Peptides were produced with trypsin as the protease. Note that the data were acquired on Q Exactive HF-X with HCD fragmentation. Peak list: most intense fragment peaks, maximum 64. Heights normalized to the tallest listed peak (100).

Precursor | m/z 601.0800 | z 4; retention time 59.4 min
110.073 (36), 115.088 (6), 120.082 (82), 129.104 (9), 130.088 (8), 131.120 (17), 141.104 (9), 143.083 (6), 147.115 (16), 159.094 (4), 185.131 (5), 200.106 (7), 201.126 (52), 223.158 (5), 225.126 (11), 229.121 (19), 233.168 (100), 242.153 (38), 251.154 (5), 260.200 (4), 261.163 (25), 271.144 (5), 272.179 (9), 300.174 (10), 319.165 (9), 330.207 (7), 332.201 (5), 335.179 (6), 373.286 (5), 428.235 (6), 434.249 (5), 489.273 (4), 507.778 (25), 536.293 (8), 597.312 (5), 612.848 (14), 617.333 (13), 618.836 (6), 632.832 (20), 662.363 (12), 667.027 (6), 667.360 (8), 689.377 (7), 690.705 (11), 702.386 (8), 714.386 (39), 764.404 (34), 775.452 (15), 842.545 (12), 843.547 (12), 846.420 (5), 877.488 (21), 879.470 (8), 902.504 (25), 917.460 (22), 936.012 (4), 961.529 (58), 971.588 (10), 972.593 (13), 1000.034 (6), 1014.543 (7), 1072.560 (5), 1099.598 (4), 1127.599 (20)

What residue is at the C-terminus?
It is lysine (K).

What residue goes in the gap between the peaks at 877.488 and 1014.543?
Delta = 137.055; match: histidine (H) (residue mass 137.059).

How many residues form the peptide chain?
Residues: 23.

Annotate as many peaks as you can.
233.168 = a2+, 120.082 = immonium F, 714.386 = y21+++, 110.073 = immonium H, 764.404 = y8+, 507.778 = y10++, 261.163 = b2+, 877.488 = y9+, 147.115 = y1+, 612.848 = y12++, 617.333 = y7+, 690.705 = y20+++, 319.165 = y3+, 129.104 = y1-H2O+, 667.360 = y19+++ isotope, 879.470 = y16++, 130.088 = y1-NH3+, 1014.543 = y10+, 200.106 = int AAG, 143.083 = int AA, 667.027 = y19+++, 1000.034 = y19++, 115.088 = int AA-CO, 271.144 = int AAGA, 332.201 = b3+, 251.154 = int IH, 223.158 = int IH-CO, 185.131 = int IA, 489.273 = y5+, 936.012 = y17++

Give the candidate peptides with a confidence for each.
1) FIAAGALFDRDPIHIFGAGIGDK, probability 0.99
Probable co-eluting peptide: LQWIEVVMGK (2+, m/z 601.84): 242.153 = b2+, 335.179 = y3+, 428.235 = b3+, 434.249 = y4+, 662.363 = y6+, 775.452 = y7+, 961.529 = y8+